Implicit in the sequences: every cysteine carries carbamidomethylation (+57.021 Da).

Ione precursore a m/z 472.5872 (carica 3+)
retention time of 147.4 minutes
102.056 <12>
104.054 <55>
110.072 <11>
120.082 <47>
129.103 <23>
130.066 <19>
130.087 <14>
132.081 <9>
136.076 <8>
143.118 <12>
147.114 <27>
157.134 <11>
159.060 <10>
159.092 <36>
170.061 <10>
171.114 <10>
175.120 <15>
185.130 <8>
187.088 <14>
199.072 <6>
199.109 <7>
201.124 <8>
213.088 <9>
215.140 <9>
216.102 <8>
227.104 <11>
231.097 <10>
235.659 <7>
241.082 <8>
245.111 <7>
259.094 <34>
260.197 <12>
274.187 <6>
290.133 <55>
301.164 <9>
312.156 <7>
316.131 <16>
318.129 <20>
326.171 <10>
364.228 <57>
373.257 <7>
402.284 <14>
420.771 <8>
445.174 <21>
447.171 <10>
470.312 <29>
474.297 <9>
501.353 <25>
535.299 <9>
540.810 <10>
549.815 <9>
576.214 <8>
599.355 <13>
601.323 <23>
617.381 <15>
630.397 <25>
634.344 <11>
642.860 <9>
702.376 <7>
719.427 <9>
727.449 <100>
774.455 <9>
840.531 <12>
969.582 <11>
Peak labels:
m/z 147.114: y1 +K
m/z 402.284: y3 +VR
m/z 501.353: y4 +V
m/z 630.397: y5 +E
m/z 727.449: y6 +P
m/z 364.228: y6 2+
m/z 840.531: y7 +L
m/z 420.771: y7 2+
m/z 969.582: y8 +E
m/z 549.815: y9 2+ +E
m/z 642.860: y10 2+ +W
m/z 318.129: b2 +MW
m/z 447.171: b3 +E
m/z 576.214: b4 +E
m/z 129.103: y1-H2O
m/z 130.087: y1-NH3
m/z 540.810: y9-H2O 2+
m/z 634.344: y10-NH3 2+
m/z 290.133: a2
m/z 199.109: internal PE-CO
m/z 227.104: internal PE
m/z 231.097: internal EE-CO
m/z 241.082: internal EE-H2O
m/z 259.094: internal EE
m/z 316.131: internal WE
m/z 326.171: internal PEV
m/z 445.174: internal WEE
m/z 102.056: immonium E
m/z 104.054: immonium M
m/z 159.092: immonium W
Possible sequences:
1. MWEELPEVVRK: confident, 99%
Mods: none
Calculated monoisotopic mass: 1414.7279 Da
Explained intensity: 62%
Species: Homo sapiens
Neutral mass: 1414.740 Da

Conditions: The sample was prepared from Homo sapiens. The protease used was trypsin. Fragmentation method: HCD.